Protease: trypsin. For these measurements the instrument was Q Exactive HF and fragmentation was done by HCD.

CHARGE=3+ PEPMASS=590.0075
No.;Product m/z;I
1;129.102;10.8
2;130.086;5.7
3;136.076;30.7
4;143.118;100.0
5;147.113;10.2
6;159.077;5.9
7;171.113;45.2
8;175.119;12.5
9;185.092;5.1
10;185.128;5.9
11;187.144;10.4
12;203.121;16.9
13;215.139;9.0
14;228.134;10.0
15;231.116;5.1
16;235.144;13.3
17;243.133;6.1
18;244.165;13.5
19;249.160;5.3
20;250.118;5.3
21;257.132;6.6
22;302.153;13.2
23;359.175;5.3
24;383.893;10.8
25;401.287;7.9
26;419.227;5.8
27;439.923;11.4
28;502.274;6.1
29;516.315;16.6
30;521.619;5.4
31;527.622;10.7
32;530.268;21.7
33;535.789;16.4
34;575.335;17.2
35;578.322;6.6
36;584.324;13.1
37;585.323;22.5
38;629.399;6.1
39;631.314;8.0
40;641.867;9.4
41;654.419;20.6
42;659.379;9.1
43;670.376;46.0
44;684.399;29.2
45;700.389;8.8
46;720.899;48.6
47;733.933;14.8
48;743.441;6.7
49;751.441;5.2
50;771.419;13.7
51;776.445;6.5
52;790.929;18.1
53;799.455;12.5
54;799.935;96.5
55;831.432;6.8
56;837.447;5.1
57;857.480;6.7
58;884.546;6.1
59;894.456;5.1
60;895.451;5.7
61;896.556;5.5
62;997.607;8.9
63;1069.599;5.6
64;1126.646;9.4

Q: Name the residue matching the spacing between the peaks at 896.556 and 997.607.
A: Measured gap 101.051 versus residue mass 101.048: a match to threonine (T).

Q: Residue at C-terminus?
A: Lysine, written K.

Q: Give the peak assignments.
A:
* 147.113 = y(1)
* 654.419 = y(6)
* 896.556 = y(8)
* 997.607 = y(9)
* 1126.646 = y(10)
* 684.399 = y(13)²⁺
* 733.933 = y(14)²⁺
* 799.455 = y(15)²⁺
* 171.113 = b(2)
* 302.153 = b(3)
* 129.102 = y(1)-H2O
* 130.086 = y(1)-NH3
* 143.118 = a(2)
* 228.134 = internal VGA
* 359.175 = internal MVGA

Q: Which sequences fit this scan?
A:
* AVMVGAIETNKPPVTLK, 99%

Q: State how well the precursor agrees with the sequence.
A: Error in ppm: +2.4 (calculated m/z 590.0061).

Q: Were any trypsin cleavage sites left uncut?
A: None were missed.

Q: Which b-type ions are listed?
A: b2 and b3.

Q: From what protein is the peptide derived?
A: Probable extra-cytoplasmic solute receptor,putative component of transport system, tripartite tricarboxylate transport (TTT) family (H16_A3718, Q0K5E7), residues 98 to 114.